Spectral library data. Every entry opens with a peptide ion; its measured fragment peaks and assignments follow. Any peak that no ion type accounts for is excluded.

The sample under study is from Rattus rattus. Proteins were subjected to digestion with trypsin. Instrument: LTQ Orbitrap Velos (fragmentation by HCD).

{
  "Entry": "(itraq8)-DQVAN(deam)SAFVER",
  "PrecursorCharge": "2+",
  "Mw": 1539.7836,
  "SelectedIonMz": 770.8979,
  "mass_to_charge": [112.087, 158.092, 175.119, 201.124, 219.112, 219.149, 229.118, 247.144, 256.093, 274.104, 287.135, 304.162, 305.209, 306.145, 386.203, 403.231, 405.213, 420.236, 421.172, 520.298, 548.295, 550.298, 619.369, 621.339, 647.364, 690.354, 691.341, 708.367, 718.400, 806.367, 823.395, 833.432, 894.430, 902.449, 920.461, 991.492],
  "int": [5, 10, 78, 5, 6, 10, 10, 4, 10, 9, 15, 8, 5, 23, 9, 6, 5, 85, 5, 10, 40, 6, 8, 6, 16, 6, 4, 100, 9, 7, 23, 7, 10, 4, 4, 4],
  "assignment": ["immonium R-NH3", "y1-NH3", "y1", "internal VE-CO", "internal AF", "internal FV-CO", "internal VE", "internal FV", "internal AN(deam)S-H2O", "internal AN(deam)S", "y2-NH3", "y2", "whole tag", "internal SAF", "y3-NH3", "y3", "internal SAFV", "b1", "internal N(deam)SAF", "a2", "b2", "y4", "a3", "y5", "b3", "y6-H2O", "y6-NH3", "y6", "b4", "y7-NH3", "y7", "b5", "y8", "b6-H2O", "b6", "b7"]
}
Probability: 99%